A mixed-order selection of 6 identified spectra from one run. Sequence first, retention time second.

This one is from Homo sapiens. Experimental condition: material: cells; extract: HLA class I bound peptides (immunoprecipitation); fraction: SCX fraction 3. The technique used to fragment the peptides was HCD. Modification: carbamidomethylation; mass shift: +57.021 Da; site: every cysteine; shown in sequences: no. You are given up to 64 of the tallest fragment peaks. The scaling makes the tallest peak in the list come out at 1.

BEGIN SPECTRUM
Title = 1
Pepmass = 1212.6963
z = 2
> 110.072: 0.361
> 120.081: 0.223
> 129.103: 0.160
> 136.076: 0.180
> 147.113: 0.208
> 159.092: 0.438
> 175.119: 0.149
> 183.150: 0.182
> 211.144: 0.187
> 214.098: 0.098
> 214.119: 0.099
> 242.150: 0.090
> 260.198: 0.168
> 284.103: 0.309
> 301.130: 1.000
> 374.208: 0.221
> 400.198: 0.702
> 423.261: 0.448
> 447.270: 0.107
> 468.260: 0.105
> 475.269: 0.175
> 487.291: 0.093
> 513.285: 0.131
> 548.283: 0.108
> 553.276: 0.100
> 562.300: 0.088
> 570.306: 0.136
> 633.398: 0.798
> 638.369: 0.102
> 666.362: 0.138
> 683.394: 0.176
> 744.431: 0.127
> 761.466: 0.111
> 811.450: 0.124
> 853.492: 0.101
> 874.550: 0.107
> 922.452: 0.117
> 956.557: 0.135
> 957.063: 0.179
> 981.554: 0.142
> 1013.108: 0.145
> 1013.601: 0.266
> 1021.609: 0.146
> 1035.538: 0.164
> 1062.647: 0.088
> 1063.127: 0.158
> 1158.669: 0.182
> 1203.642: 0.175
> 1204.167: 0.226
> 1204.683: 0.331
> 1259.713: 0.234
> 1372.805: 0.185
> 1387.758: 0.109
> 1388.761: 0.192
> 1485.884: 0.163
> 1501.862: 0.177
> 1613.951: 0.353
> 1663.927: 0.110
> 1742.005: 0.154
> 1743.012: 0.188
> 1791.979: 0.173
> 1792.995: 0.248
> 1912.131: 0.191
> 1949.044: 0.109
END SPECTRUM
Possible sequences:
#1 WNVLGLQGALLTHFLQPIYLK (prob. 99%)
Peak assignments:
imm. H: 110.072
imm. F: 120.081
y1-H2O: 129.103
imm. Y: 136.076
y1: 147.113
imm. W: 159.092
int(PI-CO): 183.150
int(PI): 211.144
int(NV): 214.119
int(LQ): 242.150
y2: 260.198
b2-NH3: 284.103
b2: 301.130
int(PIY): 374.208
b3: 400.198
y3: 423.261
int(PIYL): 487.291
b4: 513.285
b5-NH3: 553.276
b5: 570.306
y5: 633.398
b6-NH3: 666.362
b6: 683.394
y6-NH3: 744.431
y6: 761.466
b7: 811.450
y7: 874.550
y17++: 956.557
y17++ 13C: 957.063
y18++: 1013.108
y18++ 13C: 1013.601
y8: 1021.609
y19++: 1062.647
y9: 1158.669
y10: 1259.713
y11: 1372.805
y12: 1485.884
y14: 1613.951
b15: 1663.927
y15: 1742.005
y15 13C: 1743.012
b16: 1791.979
b16 13C: 1792.995
y17: 1912.131
tR = 245.5 min

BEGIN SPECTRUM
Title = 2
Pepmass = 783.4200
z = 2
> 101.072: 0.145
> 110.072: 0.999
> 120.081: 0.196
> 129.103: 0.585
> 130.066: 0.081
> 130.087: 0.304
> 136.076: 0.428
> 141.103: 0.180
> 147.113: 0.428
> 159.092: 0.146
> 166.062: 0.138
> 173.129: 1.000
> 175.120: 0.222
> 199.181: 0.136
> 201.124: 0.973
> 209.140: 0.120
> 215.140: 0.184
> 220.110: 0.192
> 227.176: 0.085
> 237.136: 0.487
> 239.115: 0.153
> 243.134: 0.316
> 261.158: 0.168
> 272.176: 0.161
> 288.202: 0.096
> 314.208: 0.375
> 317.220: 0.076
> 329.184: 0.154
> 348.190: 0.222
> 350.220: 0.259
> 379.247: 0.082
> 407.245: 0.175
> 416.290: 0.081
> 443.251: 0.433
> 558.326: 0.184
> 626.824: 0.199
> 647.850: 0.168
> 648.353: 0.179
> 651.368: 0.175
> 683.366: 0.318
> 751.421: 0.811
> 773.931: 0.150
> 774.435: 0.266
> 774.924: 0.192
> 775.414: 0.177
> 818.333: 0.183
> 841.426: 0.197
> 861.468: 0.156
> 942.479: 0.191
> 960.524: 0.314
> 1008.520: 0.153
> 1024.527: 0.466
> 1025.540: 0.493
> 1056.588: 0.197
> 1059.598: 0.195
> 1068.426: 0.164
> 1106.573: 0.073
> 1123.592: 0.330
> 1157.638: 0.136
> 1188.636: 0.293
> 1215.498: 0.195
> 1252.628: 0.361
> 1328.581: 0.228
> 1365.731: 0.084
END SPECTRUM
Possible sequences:
#1 SLIEVYM[Oxidation]RPLSNK (prob. 99%)
Peak assignments:
y1-H2O: 129.103
y1-NH3: 130.087
imm. Y: 136.076
y1: 147.113
a2: 173.129
int(LI-CO): 199.181
b2: 201.124
int(IE-CO): 215.140
int(LI): 227.176
int(IE): 243.134
y2: 261.158
b3: 314.208
y3: 348.190
b4: 443.251
y5: 558.326
y10++: 626.824
y11-CH4SO++: 651.368
y11++: 683.366
precursor-CH4SO++: 751.421
y7: 861.468
y8-CH4SO: 960.524
b8: 1008.520
y8: 1024.527
y8 13C: 1025.540
y9-CH4SO: 1059.598
y9-NH3: 1106.573
y9: 1123.592
y10-CH4SO: 1188.636
y10: 1252.628
y11: 1365.731
Probable second peptide in the scan: IGVHTGPVCAGVVGLK/2 at m/z 782.43, with y3 317.220, b4 407.245, y4 416.290, y11 1056.588, y12 1157.638
tR = 124.3 min

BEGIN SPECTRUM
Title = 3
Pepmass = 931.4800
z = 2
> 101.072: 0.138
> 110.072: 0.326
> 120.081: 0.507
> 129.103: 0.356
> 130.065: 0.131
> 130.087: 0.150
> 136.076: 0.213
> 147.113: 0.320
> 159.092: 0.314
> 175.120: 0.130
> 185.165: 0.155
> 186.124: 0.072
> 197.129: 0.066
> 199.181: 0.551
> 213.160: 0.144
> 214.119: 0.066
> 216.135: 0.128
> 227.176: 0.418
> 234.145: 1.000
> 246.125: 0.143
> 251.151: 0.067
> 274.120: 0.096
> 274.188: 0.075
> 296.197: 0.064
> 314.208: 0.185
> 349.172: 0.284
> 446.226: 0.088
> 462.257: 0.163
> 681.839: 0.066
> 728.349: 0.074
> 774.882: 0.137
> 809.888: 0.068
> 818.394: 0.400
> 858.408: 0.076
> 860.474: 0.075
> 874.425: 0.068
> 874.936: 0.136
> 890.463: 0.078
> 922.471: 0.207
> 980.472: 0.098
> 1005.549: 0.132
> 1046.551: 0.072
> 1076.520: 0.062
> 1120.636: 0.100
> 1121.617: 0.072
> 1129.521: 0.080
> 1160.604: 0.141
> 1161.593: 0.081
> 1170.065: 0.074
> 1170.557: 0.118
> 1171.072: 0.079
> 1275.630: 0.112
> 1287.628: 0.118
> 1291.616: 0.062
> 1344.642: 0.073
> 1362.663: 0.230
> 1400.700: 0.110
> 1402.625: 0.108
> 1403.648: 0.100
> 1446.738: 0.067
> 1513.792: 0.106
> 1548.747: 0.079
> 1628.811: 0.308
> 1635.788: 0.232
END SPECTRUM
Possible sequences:
#1 LLSWSDNWREILDSK (prob. 99%)
Peak assignments:
y1-H2O: 129.103
y1-NH3: 130.087
y1: 147.113
imm. W: 159.092
a2: 199.181
y2-H2O: 216.135
b2: 227.176
y2: 234.145
int(SW-CO): 246.125
int(SW): 274.120
b3-H2O: 296.197
b3: 314.208
y3: 349.172
y4: 462.257
y11++: 681.839
y12++: 774.882
y13-NH3++: 809.888
y13++: 818.394
y14++: 874.936
precursor-H2O++: 922.471
y9: 1160.604
y10: 1275.630
b10: 1287.628
y11-H2O: 1344.642
y11: 1362.663
b11: 1400.700
b12: 1513.792
y12: 1548.747
b13: 1628.811
y13: 1635.788
tR = 209.4 min

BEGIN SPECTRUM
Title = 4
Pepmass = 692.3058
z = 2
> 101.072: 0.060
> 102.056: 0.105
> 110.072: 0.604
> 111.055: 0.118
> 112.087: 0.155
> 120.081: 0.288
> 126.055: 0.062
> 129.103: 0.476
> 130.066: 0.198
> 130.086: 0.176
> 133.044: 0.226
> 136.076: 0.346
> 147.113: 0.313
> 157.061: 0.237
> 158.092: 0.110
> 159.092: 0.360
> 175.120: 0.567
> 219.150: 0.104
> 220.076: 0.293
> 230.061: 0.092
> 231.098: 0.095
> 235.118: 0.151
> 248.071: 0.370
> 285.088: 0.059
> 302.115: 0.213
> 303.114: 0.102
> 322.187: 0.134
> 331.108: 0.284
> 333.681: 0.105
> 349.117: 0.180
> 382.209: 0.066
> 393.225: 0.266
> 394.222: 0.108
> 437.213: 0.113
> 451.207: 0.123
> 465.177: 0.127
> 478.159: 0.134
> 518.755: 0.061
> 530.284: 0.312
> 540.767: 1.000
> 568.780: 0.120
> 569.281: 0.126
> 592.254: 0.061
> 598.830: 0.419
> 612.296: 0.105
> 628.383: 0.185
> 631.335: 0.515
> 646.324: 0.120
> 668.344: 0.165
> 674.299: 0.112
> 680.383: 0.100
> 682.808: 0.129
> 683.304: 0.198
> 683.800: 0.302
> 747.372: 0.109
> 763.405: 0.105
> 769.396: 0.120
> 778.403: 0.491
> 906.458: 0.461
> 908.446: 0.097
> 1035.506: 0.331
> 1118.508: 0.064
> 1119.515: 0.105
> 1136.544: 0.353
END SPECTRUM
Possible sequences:
#1 CSTEQFTHAFR (prob. 99%)
Peak assignments:
imm. Q: 101.072
imm. E: 102.056
imm. H: 110.072
imm. R-NH3: 112.087
imm. F: 120.081
a1: 133.044
y1-NH3: 158.092
y1: 175.120
a2: 220.076
b2-H2O: 230.061
int(TE): 231.098
b2: 248.071
y2: 322.187
b3-H2O: 331.108
b3: 349.117
y3: 393.225
b4: 478.159
y4: 530.284
y9++: 568.780
y9++ 13C: 569.281
y10++: 612.296
y5: 631.335
precursor-H2O++: 683.304
precursor-NH3++: 683.800
y6: 778.403
y7: 906.458
y8: 1035.506
y9-NH3: 1119.515
y9: 1136.544
tR = 89.4 min

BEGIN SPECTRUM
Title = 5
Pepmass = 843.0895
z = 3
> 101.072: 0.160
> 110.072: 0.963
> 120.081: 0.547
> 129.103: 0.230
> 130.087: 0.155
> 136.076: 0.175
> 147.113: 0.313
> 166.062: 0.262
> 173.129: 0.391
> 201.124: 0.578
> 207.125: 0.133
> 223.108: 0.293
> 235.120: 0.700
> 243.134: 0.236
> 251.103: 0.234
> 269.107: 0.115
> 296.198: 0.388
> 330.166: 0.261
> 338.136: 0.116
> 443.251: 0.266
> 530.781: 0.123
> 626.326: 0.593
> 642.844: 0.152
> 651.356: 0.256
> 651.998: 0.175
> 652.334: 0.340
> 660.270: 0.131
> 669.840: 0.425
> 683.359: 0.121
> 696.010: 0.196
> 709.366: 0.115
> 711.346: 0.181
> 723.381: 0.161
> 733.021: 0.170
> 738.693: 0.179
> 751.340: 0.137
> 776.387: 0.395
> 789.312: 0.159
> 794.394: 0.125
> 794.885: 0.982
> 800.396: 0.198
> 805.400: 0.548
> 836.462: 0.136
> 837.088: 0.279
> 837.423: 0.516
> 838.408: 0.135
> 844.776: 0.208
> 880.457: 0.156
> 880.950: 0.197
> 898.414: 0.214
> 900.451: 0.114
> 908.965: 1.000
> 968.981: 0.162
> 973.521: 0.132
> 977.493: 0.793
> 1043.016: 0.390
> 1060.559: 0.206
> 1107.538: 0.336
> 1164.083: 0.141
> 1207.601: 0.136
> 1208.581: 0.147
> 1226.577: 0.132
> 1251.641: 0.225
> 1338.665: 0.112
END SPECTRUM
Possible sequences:
#1 ISIEMHGTLEDQLSHLRQYEK (prob. 99%)
Peak assignments:
imm. Q: 101.072
imm. H: 110.072
y1-H2O: 129.103
y1-NH3: 130.087
imm. Y: 136.076
y1: 147.113
a2: 173.129
b2: 201.124
int(IE): 243.134
int(MH): 269.107
b3-H2O: 296.198
int(SIE): 330.166
b4: 443.251
y8++: 530.781
y10-NH3++: 642.844
y10++: 651.356
a6: 683.359
b6: 711.346
y5: 723.381
y18+++: 738.693
y19+++: 776.387
y20+++: 805.400
y6: 836.462
precursor-H2O+++: 837.088
precursor-NH3+++: 837.423
y14++: 880.457
y15-NH3++: 900.451
y15++: 908.965
y16-NH3++: 968.981
y7: 973.521
y16++: 977.493
y17++: 1043.016
y8: 1060.559
y18++: 1107.538
y19++: 1164.083
y20++: 1207.601
b11: 1226.577
tR = 170.9 min

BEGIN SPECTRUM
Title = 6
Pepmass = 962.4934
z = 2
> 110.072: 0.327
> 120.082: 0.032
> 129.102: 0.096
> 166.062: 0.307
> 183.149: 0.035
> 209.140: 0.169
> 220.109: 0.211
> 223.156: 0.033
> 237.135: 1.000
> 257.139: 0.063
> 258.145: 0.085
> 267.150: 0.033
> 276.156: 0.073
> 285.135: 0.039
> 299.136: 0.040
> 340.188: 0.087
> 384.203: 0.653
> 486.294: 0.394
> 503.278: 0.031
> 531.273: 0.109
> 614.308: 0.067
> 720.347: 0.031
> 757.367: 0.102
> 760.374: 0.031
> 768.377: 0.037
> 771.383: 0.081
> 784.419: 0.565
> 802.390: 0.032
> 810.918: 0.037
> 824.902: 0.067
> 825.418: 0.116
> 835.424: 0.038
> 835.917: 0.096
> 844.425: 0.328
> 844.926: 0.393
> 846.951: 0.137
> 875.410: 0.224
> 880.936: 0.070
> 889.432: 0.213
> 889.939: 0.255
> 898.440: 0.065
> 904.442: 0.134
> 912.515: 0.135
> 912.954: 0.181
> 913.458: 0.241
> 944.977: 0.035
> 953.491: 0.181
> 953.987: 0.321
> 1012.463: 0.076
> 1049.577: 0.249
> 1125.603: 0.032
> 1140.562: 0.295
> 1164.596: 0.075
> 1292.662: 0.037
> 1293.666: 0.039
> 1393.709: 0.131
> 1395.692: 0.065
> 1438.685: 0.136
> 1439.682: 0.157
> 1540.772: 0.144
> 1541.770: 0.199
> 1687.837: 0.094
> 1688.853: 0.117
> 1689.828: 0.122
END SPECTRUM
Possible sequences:
#1 VHFFTQDHKPSNPLEK (prob. 99%)
Peak assignments:
imm. H: 110.072
imm. F: 120.082
y1-H2O: 129.102
a2: 209.140
b2: 237.135
int(HF-CO): 257.139
y2-H2O: 258.145
y2: 276.156
int(HF): 285.135
int(PSN): 299.136
int(PLE): 340.188
b3: 384.203
y4: 486.294
a4: 503.278
b4: 531.273
b5-H2O: 614.308
b6: 760.374
b13++: 768.377
y7: 784.419
y14-H2O++: 835.424
y14-NH3++: 835.917
y14++: 844.425
y14++ 13C: 844.926
b7: 875.410
b15-NH3++: 880.936
b15++: 889.432
b15++ 13C: 889.939
y15-NH3++: 904.442
y8: 912.515
y15++: 912.954
y15++ 13C: 913.458
precursor-H2O++: 953.491
precursor-NH3++: 953.987
b8: 1012.463
y9: 1049.577
b9: 1140.562
y10: 1164.596
y11: 1292.662
y11 13C: 1293.666
y12: 1393.709
b12: 1438.685
b12 13C: 1439.682
y13: 1540.772
y13 13C: 1541.770
y14: 1687.837
y14 13C: 1688.853
tR = 92.2 min